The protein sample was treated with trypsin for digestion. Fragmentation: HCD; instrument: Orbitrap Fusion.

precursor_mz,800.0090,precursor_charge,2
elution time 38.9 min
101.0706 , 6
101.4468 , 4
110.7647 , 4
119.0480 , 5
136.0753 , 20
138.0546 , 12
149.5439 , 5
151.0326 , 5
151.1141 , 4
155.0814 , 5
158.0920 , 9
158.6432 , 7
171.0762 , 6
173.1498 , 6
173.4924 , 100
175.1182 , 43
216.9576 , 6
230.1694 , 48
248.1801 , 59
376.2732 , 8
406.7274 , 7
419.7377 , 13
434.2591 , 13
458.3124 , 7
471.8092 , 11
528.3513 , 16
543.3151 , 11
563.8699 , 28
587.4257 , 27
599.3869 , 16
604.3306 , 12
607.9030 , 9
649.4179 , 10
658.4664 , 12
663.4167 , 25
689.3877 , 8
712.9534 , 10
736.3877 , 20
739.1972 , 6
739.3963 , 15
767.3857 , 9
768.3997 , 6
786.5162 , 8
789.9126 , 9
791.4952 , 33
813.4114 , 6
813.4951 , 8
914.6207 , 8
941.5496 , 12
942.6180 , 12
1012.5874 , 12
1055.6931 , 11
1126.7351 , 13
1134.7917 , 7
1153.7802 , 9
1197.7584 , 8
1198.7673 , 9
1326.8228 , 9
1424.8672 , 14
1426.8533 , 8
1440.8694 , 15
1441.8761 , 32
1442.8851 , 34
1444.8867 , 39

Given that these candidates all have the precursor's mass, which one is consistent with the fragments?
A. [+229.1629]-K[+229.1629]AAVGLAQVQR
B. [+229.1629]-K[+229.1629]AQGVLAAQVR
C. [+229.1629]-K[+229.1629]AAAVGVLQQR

B, which is [+229.1629]-K[+229.1629]AQGVLAAQVR. Matched b and y ion counts: 8 for A, 17 for B and 8 for C.

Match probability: 0.99
Fragment matches:
* 175.12 = y1
* 813.50 = y8
* 941.55 = y9
* 1012.59 = y10
* 587.43 = b1
* 658.47 = b2
* 786.52 = b3
* 942.62 = b5
* 471.81 = b5²⁺
* 1055.69 = b6
* 528.35 = b6²⁺
* 1126.74 = b7
* 563.87 = b7²⁺
* 1197.76 = b8
* 599.39 = b8²⁺
* 663.42 = b9²⁺
* 712.95 = b10²⁺
* 158.09 = y1-NH3
* 914.62 = a5
* 791.50 = p-NH3²⁺
* 101.07 = imm Q
* 230.17 = whole tag
* 1198.77 = b8 isotope